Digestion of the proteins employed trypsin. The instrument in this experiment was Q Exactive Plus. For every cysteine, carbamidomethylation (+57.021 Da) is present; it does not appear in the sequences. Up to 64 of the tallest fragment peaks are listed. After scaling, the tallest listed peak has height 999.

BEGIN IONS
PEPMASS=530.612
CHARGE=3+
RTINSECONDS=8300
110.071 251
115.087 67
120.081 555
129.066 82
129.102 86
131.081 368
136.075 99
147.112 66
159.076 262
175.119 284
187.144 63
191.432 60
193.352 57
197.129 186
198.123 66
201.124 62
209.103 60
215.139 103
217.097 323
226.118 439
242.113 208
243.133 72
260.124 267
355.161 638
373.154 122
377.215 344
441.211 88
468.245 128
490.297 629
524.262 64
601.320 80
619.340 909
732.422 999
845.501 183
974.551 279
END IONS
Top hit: SATMPQEILELTTR [0.99]
Mods: none
Molecular formula: C67H116N18O24S
Backbone bonds with an ion: 9 of 13
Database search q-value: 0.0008
Neutral mass: 1588.814 Da
Termini: one end was not made by the enzyme
Residues whose order the peaks leave open: S1-A2, M4-Q6
Ions assigned: y(1) at 175.119 | y(3) at 377.215 | y(4) at 490.297 | y(5) at 619.340 | y(6) at 732.422 | y(7) at 845.501 | y(8) at 974.551 | b(2) at 159.076 | b(3) at 260.124 | b(3)-H2O at 242.113 | b(4)-H2O at 373.154 | a(2) at 131.081 | internal LT-CO at 187.144 | internal LT-H2O at 197.129 | internal PQ-CO at 198.123 | internal LT at 215.139 | internal PQ at 226.118 | internal EI at 243.133 | internal PQE at 355.161 | internal PQEI at 468.245